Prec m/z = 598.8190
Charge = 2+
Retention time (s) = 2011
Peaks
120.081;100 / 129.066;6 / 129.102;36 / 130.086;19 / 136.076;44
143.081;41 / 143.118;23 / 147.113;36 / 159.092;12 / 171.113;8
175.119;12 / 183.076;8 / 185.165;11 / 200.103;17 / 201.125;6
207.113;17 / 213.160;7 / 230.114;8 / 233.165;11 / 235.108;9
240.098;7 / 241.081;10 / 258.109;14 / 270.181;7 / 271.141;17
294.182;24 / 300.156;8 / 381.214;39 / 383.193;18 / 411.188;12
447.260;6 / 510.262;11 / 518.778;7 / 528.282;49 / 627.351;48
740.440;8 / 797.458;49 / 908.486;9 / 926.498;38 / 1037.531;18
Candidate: AAQEGIVFSFK, probability 0.99
Theoretical neutral mass: 1195.6237 Da
Precursor error: -0.2 ppm
Cleavages seen: 9 of 10
Fragment annotation:
m/z 120.08: imm. F
m/z 797.46: y7
m/z 528.28: y4
m/z 627.35: y5
m/z 143.08: b2
m/z 381.21: y3
m/z 926.50: y8
m/z 129.10: y1-18
m/z 147.11: y1
m/z 294.18: y2
m/z 143.12: internal-GI-28
m/z 130.09: y1-17
m/z 1037.53: y9-17
m/z 207.11: internal-FS-28
m/z 271.14: b3
m/z 200.10: internal-AQ
m/z 258.11: internal-QE
m/z 185.17: internal-IV-28
m/z 235.11: internal-FS
m/z 908.49: y8-18
m/z 230.11: internal-QE-28
m/z 300.16: internal-EGI
m/z 740.44: y6
m/z 171.11: internal-GI
m/z 213.16: internal-IV
m/z 270.18: internal-GIV
m/z 518.78: y9-18^2+
m/z 240.10: internal-QE-18
m/z 447.26: internal-IVFS

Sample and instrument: The peptides result from digestion with trypsin. Fragmentation: HCD; instrument: Q Exactive HF.